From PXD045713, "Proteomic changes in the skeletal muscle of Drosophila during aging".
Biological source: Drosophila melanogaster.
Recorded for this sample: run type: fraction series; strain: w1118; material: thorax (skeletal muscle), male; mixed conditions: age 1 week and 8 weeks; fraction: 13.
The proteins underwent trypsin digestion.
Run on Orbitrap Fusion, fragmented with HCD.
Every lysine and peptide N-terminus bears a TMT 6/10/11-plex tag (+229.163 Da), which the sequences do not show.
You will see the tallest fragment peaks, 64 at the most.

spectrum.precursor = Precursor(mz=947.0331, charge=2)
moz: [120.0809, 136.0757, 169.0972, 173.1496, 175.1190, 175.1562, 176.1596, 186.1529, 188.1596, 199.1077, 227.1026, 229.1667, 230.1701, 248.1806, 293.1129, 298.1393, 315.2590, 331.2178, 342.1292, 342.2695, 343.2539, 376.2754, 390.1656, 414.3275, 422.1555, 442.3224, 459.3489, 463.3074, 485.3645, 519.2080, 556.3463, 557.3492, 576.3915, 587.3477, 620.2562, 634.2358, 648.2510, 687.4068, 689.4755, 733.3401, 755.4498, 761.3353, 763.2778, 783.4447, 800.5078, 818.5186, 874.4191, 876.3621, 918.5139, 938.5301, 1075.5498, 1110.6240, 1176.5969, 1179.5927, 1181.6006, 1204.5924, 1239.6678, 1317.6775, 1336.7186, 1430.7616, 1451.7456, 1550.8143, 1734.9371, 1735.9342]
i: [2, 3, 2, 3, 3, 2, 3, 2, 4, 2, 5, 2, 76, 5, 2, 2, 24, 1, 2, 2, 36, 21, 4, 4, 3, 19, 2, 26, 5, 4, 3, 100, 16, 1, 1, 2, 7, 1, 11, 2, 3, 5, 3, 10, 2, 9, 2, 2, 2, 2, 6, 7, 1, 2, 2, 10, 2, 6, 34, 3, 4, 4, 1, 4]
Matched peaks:
m/z 376.2754: y1 +K
m/z 463.3074: y2 +S
m/z 576.3915: y3 +L
m/z 689.4755: y4 +L
m/z 818.5186: y5 +E
m/z 1110.6240: y7 +YE
m/z 1239.6678: y8 +E
m/z 1336.7186: y9 +P
m/z 1451.7456: y10 +D
m/z 1550.8143: y11 +V
m/z 343.2539: b1 +I
m/z 442.3224: b2 +V
m/z 557.3492: b3 +D
m/z 783.4447: b5 +PE
m/z 1075.5498: b7 +YE
m/z 1204.5924: b8 +E
m/z 1317.6775: b9 +L
m/z 1430.7616: b10 +L
m/z 800.5078: y5-18
m/z 315.2590: a1
m/z 414.3275: a2
m/z 755.4498: a5
m/z 1176.5969: a8
m/z 199.1077: int PE-28
m/z 227.1026: int PE
m/z 293.1129: int EY
m/z 342.1292: int DPE
m/z 390.1656: int PEY
m/z 422.1555: int EYE
m/z 519.2080: int PEYE
m/z 648.2510: int PEYEE
m/z 761.3353: int PEYEEL
m/z 136.0757: imm(Y)
m/z 230.1701: tag ion
Proposed peptides: {"IVDPEYEELLSK": "very strong"}
Formula: C81[13C]8H143N15[15N]2O27 | Precursor error: -1.7 ppm | Observed mass: 1892.052 Da